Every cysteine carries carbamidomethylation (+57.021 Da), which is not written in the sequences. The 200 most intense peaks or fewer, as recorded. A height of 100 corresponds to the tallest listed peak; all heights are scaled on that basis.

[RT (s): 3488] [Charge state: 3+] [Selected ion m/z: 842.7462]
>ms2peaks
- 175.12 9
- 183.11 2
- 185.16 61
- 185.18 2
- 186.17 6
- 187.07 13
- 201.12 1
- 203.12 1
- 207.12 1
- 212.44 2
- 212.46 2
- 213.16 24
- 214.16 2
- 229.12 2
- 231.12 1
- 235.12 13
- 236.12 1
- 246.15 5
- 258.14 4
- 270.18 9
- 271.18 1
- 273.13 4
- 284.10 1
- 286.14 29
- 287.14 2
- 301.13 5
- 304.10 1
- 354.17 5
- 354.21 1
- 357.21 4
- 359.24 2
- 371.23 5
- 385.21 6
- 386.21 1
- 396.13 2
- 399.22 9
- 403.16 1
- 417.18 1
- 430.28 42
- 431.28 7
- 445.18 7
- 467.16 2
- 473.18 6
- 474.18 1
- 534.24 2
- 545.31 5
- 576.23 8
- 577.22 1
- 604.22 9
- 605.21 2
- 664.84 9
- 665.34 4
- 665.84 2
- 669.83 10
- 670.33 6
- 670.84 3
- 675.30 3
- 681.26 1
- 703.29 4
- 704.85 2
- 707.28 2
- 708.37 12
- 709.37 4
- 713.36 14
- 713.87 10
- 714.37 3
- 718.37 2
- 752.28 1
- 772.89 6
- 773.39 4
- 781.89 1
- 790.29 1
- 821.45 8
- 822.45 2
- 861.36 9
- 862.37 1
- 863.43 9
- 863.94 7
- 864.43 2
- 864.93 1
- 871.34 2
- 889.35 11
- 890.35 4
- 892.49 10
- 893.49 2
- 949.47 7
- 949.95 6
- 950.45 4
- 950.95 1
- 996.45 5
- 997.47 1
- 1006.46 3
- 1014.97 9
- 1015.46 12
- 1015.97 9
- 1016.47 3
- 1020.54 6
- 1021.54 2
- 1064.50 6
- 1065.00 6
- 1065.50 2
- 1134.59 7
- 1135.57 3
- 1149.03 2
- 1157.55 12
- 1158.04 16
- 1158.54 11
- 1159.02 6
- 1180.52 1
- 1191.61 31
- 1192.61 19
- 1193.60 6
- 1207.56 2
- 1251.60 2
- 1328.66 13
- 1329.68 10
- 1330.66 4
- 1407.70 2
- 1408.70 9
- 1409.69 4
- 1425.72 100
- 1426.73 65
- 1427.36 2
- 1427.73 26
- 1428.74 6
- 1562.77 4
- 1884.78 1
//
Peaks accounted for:
| m/z | ion |
|---|---|
| 175.12 | y1 |
| 185.16 | a2 |
| 186.17 | a2 M+1 |
| 187.07 | int. GE |
| 201.12 | int. EV-CO |
| 203.12 | int. VM-CO |
| 207.12 | int. HP-CO |
| 213.16 | b2 |
| 214.16 | b2 M+1 |
| 229.12 | int. EV |
| 231.12 | int. VM |
| 235.12 | int. HP |
| 236.12 | int. HP M+1 |
| 246.15 | y2 |
| 270.18 | b3 |
| 271.18 | b3 M+1 |
| 273.13 | int. YH-CO |
| 286.14 | int. VGE |
| 287.14 | int. VGE M+1 |
| 301.13 | int. YH |
| 304.10 | int. MGD |
| 359.24 | y3 |
| 371.23 | a4 |
| 385.21 | int. VGEV |
| 386.21 | int. VGEV M+1 |
| 399.22 | b4 |
| 403.16 | int. VMGD |
| 417.18 | int. GEVM |
| 430.28 | y4 |
| 431.28 | y4 M+1 |
| 467.16 | int. MGDY |
| 473.18 | int. GDYH |
| 474.18 | int. GDYH M+1 |
| 534.24 | int. PHGNQ |
| 545.31 | y5 |
| 664.84 | y12++ |
| 665.34 | y12++ M+1 |
| 665.84 | y12++ M+2 |
| 704.85 | y13-NH3++ |
| 708.37 | y6 |
| 709.37 | y6 M+1 |
| 713.36 | y13++ |
| 713.87 | y13++ M+1 |
| 714.37 | y13++ M+2 |
| 772.89 | y14-H2O++ |
| 773.39 | y14-H2O++ M+1 |
| 781.89 | y14++ |
| 821.45 | y7 |
| 863.43 | y15++ |
| 863.94 | y15++ M+1 |
| 892.49 | y8 |
| 893.49 | y8 M+1 |
| 1006.46 | y18-NH3++ |
| 1014.97 | y18++ |
| 1015.46 | y18++ M+1 |
| 1015.97 | y18++ M+2 |
| 1016.47 | y18++ M+3 |
| 1020.54 | y9 |
| 1021.54 | y9 M+1 |
| 1064.50 | y19++ |
| 1065.00 | y19++ M+1 |
| 1065.50 | y19++ M+2 |
| 1134.59 | y10 |
| 1149.03 | y21-NH3++ |
| 1157.55 | y21++ |
| 1191.61 | y11 |
| 1192.61 | y11 M+1 |
| 1328.66 | y12 |
| 1329.68 | y12 M+1 |
| 1407.70 | y13-H2O |
| 1408.70 | y13-NH3 |
| 1409.69 | y13-NH3 M+1 |
| 1425.72 | y13 |
| 1426.73 | y13 M+1 |
| 1427.73 | y13 M+2 |
| 1428.74 | y13 M+3 |
| 1562.77 | y14 |
Best candidate: IVGEVMGDYHPHGNQAIYDALAR [99%]
Modified residues: none; Mass error: +1.8 ppm; Intensity explained: 80%; Bond coverage: 19 of 22; Source protein: DNA topoisomerase 4 subunit A (parC, N0B3S7); Measured neutral mass: 2525.217 Da

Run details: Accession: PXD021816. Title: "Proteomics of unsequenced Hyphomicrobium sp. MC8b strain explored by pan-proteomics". Organism of origin: Hyphomicrobium sp. MC8b. Peptides were produced with trypsin as the protease. The peptides were measured on Q Exactive HF.